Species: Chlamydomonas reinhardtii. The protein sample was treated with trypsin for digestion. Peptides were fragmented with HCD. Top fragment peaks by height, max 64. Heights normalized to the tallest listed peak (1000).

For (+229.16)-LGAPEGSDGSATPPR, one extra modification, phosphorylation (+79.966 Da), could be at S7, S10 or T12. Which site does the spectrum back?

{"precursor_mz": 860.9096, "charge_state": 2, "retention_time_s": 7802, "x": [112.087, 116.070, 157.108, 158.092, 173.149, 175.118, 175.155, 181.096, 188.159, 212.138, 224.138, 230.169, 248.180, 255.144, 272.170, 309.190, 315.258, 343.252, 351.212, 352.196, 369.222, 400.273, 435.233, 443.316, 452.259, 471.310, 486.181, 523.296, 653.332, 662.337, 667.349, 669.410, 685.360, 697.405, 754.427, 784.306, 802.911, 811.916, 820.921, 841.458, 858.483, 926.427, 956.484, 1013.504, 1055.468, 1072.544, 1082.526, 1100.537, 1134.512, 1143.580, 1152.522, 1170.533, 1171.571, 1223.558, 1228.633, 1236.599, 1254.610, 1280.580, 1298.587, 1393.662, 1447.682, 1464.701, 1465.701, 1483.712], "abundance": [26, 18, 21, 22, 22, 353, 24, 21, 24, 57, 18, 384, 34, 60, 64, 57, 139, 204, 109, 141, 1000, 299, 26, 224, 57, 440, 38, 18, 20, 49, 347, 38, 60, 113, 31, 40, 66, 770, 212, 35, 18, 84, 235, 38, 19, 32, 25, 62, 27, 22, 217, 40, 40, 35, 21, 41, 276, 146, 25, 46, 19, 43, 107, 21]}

b10 at 1100.537 and b11 at 1171.571 can be explained by T12 but not by S10. The signal assigned to b8 at 956.484, b10 at 1100.537 and b11 at 1171.571 is compatible with T12 and not with S7. T12 is the site: (+229.16)-LGAPEGSDGSAT(+79.97)PPR.

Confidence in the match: very strong
Fragment matches:
immonium R-NH3: 112.087
y1-H2O: 157.108
y1-NH3: 158.092
y1: 175.118
intact tag: 230.169
y2-NH3: 255.144
y2: 272.170
a1: 315.258
b1: 343.252
y3-H2O: 351.212
y3-NH3: 352.196
y3: 369.222
b2: 400.273
a3: 443.316
y4-H3PO4: 452.259
b3: 471.310
int PEGSD: 486.181
y5-H3PO4: 523.296
y7-H3PO4: 667.349
a5: 669.410
b5: 697.405
b6: 754.427
prec-H3PO4++: 811.916
b7: 841.458
y10-H3PO4: 926.427
b8: 956.484
b9: 1013.504
y11-H3PO4: 1055.468
a10: 1072.544
b10-H2O: 1082.526
b10: 1100.537
a11: 1143.580
y12-H3PO4: 1152.522
b11: 1171.571
y13-H3PO4: 1223.558
b12-H3PO4: 1254.610
y14-H3PO4: 1280.580